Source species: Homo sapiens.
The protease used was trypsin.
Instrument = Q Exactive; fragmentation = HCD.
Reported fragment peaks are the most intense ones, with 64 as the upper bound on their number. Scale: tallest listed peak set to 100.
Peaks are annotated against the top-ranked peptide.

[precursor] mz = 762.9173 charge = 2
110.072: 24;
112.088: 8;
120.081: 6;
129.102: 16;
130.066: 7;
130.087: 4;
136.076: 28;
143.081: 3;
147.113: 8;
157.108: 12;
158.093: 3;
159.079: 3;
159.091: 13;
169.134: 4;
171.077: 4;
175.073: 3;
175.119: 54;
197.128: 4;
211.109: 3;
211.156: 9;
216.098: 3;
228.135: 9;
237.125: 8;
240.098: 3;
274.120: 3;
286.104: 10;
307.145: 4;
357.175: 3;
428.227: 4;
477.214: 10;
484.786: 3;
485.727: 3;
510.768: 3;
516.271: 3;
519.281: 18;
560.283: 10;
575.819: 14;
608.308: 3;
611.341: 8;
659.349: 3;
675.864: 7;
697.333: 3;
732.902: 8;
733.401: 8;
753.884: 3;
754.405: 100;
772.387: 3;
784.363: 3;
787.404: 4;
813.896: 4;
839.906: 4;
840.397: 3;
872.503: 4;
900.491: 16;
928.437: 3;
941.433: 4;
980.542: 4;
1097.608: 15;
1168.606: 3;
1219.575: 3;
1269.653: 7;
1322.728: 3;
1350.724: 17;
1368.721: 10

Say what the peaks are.
175.119: y1 +R
1097.608: y9
1269.653: y10 +D[+57.0215]
1368.721: y11 +V
428.227: b3 +RVD[+57.0215]
787.404: b6 +PVY
900.491: b7 +I
519.281: b8++ +H
575.819: b9++ +L
611.341: b10++ +A
1350.724: b11 +E
675.864: b11++
157.108: y1-H2O
158.093: y1-NH3
608.308: y5-NH3
510.768: b8-NH3++
872.503: a7
1322.728: a11
754.405: precursor-NH3++
169.134: internal PV-CO
197.128: internal PV
110.072: imm H
112.088: imm R-NH3
136.076: imm Y

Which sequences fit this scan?
1. RVD[+57.0215]PVYIHLAER 90%

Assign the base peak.
It is precursor-NH3++ at m/z 754.405: the whole peptide after loss of ammonia.

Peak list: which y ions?
y1, y9, y10 and y11.